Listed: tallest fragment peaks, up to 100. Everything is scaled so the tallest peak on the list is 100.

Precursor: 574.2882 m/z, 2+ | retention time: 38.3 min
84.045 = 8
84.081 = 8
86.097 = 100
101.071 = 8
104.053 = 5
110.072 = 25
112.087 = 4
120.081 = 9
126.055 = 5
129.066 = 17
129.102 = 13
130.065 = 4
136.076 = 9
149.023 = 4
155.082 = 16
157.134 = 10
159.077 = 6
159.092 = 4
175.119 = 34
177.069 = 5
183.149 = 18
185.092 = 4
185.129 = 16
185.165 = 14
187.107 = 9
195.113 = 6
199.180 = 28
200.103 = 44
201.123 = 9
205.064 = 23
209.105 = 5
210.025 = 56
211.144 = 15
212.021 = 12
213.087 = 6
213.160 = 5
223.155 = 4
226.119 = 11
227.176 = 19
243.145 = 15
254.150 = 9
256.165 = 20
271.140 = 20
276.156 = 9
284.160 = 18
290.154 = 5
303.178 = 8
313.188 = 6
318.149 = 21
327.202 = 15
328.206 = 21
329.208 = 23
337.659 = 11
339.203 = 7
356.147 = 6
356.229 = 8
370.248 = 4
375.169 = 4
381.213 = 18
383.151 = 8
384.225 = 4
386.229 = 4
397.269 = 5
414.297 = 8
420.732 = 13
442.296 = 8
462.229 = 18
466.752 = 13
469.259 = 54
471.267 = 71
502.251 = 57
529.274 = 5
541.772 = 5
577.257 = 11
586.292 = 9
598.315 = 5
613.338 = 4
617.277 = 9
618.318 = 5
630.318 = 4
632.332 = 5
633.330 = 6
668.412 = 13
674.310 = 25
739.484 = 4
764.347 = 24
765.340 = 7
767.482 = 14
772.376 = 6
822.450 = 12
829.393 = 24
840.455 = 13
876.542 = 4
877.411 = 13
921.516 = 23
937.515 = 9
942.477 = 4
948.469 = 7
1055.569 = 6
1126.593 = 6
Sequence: AGAALFDPEEK
Confidence: very likely, 90%
Other possibilities: none in contention
Chemical formula: C51H78N12O18
Backbone bonds with an ion: 7 of 10
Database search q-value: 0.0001
Protein match: Uncharacterized protein (FRAAL2711, Q0RM95)
Location: 325-335
Protein's organism: Frankia alni
Order not fixed by the main ion series: A1-G2, P8-E9, E10-K11
Labelled peaks: 84.045 (imm E-H2O) | 84.081 (imm K-NH3) | 86.097 (imm L/I) | 101.071 (a2) | 120.081 (imm F) | 129.066 (b2) | 129.102 (y1-H2O) | 200.103 (b3) | 243.145 (a4) | 256.165 (internal AAL) | 271.140 (b4) | 276.156 (y2) | 313.188 (internal GAAL) | 356.147 (internal PEE) | 356.229 (a5) | 384.225 (b5) | 502.251 (y4) | 617.277 (y5) | 764.347 (y6) | 948.469 (y8)
Another precursor seems to contribute: ILVADRVPPPA [z=2] - 187.107 (y2) | 227.176 (b2) | 284.160 (y3) | 381.213 (y4) | 668.412 (b6) | 767.482 (b7) | 822.450 (y8) | 921.516 (y9)

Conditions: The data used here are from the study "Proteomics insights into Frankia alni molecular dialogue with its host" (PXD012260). The sample derives from Frankia alni ACN14a. The sample: strain: ACN14a. Proteins were digested with trypsin. Acquisition instrument: Q Exactive.